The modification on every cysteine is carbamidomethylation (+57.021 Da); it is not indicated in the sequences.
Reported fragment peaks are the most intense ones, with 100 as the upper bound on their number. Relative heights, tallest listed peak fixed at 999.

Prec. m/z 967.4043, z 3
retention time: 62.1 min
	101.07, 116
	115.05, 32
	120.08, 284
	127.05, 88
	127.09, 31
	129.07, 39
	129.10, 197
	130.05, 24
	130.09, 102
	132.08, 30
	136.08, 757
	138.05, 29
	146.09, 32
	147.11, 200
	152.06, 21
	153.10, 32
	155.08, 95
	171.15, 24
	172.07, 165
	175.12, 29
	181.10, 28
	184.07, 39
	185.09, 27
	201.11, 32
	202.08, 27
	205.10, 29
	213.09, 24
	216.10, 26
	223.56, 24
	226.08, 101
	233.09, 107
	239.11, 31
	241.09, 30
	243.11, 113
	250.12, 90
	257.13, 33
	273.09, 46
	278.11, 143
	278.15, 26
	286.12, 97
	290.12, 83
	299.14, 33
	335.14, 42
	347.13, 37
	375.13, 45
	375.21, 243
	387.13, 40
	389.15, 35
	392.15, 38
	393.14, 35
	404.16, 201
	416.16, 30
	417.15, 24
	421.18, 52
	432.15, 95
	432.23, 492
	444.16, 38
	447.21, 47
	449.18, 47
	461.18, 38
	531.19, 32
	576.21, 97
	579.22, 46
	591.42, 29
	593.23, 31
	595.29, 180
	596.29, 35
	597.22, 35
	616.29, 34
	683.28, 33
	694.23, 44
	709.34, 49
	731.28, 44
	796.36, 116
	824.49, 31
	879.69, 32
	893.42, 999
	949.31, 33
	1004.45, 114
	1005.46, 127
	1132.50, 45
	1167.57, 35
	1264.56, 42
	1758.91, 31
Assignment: GGGNYGSGNYNDFGNYNQQPSNYGPMK
Match confidence: 0.99
Modifications: none
Calculated monoisotopic mass: 2899.1892 Da
Mass error: +0.6 ppm
Matched intensity: 73%
Cleavages seen: 13 of 26
Source protein: Heterogeneous nuclear ribonucleoproteins A2/B1 (HNRNPA2B1, P22626)
Protein positions: 291-317
Organism: Homo sapiens
Measured neutral mass: 2899.191 Da
Order not fixed by the main ion series: G6-S7, G8-Q19
Fragment matches: 101.07 imm Q; 115.05 b2; 120.08 imm F; 127.09 int(GP-28); 129.10 y1-18; 130.09 y1-17; 136.08 imm Y; 147.11 y1; 155.08 int(GP); 172.07 b3; 184.07 int(SN-18); 185.09 int(PS); 202.08 int(SN); 205.10 int(FG); 243.11 int(NQ); 250.12 int(NY-28); 257.13 int(QQ); 278.11 int(NY); 278.15 y2; 286.12 b4; 299.14 int(PSN); 335.14 int(GNY); 375.21 y3; 392.15 int(NYN); 393.14 int(YND); 421.18 a5; 432.15 b5-17; 432.23 y4; 447.21 y8(2+); 449.18 b5; 576.21 b7-17; 593.23 b7; 595.29 y5; 709.34 y6; 796.36 y7; 893.42 y8; 1004.45 y9-17; 1132.50 y10-17

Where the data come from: Sampled organism(s): Homo sapiens. Experimental condition: material: primary macrophages; treatment: uninfected; time: 6 h; extract: phosphopeptide enrichment (iron affinity); method: Q Exactive positive DDA top10 HCD, 110 min gradient. Fragmented using HCD.